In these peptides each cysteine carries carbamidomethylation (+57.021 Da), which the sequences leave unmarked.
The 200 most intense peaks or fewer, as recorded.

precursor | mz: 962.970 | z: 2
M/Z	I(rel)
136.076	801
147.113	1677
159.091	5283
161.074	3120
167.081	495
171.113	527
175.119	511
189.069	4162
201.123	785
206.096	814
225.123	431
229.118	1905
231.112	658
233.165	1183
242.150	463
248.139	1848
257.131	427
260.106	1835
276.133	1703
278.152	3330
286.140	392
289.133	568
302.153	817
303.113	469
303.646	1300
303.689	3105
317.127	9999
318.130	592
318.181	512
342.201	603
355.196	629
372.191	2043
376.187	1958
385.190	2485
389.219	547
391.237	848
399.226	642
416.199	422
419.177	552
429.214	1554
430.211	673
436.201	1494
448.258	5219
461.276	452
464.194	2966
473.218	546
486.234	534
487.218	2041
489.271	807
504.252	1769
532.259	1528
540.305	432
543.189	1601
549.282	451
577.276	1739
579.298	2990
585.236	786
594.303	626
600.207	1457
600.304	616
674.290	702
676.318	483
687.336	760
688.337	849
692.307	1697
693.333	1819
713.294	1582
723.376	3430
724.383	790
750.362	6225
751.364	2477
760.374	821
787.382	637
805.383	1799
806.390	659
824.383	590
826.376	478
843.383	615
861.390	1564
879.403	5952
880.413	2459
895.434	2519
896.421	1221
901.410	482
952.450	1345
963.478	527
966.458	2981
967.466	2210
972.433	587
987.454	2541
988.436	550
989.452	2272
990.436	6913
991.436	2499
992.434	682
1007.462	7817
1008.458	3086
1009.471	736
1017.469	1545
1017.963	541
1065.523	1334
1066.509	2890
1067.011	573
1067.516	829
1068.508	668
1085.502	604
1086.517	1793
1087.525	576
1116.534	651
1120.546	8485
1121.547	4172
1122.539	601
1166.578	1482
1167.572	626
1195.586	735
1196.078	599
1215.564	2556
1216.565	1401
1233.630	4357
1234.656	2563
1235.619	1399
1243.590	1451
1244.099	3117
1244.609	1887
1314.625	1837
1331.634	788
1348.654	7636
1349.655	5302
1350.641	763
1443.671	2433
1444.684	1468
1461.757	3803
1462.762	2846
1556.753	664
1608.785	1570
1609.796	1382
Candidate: GMQFLDLIQEGNMGLMK (confident)
Bond coverage: 15 of 16 | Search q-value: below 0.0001 | Observed mass: 1923.925 Da | Order not fixed by the main ion series: G1-M2
Assignments:
- 317.127: b3
- 1120.546: y10
- 1007.462: y9
- 1348.654: y12
- 990.436: y9-NH3
- 750.362: y7
- 879.403: y8
- 1349.655: y12 13C
- 448.258: y4
- 1233.630: y11
- 1121.547: y10 13C
- 189.069: b2
- 278.152: y2
- 161.074: a2
- 1008.458: y9 13C
- 579.298: y5
- 464.194: b4
- 1215.564: b11-NH3
- 991.436: y9-NH3 13C
- 751.364: y7 13C
- 880.413: y8 13C
- 989.452: y9-H2O
- 376.187: int(FLD)
- 229.118: int(LD)
- 248.139: int(QF-CO)
- 260.106: int(MQ)
- 693.333: y6
- 805.383: b7
- 577.276: b5
- 276.133: int(QF)
- 692.307: b6
- 147.113: y1
- 861.390: y8-H2O
- 436.201: a4
- 1216.565: b11-NH3 13C
- 391.237: y3
- 302.153: int(MGL)
- 489.271: int(FLDL)
- 1331.634: y12-NH3
- 201.123: int(LD-CO)
- 674.290: b6-H2O
- 992.434: y9-NH3 13C2
- 806.390: b7 13C
- 787.382: b7-H2O
- 342.201: int(LDL)
- 318.130: b3 13C
- 289.133: a3
- 389.219: int(QFL)
- 171.113: int(GL)
- 676.318: y6-NH3
- 303.113: int(GNM)
- 242.150: int(IQ)
- 549.282: a5

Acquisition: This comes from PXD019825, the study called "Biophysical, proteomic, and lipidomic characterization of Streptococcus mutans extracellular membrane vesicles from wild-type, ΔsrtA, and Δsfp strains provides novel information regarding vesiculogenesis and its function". Species sampled: Streptococcus mutans serotype C. Sample details: material: cytoplasmic membrane; medium: Terleckyj defined medium; genotype: wild type. Peptides were produced with trypsin as the protease. Spectra from Q Exactive HF.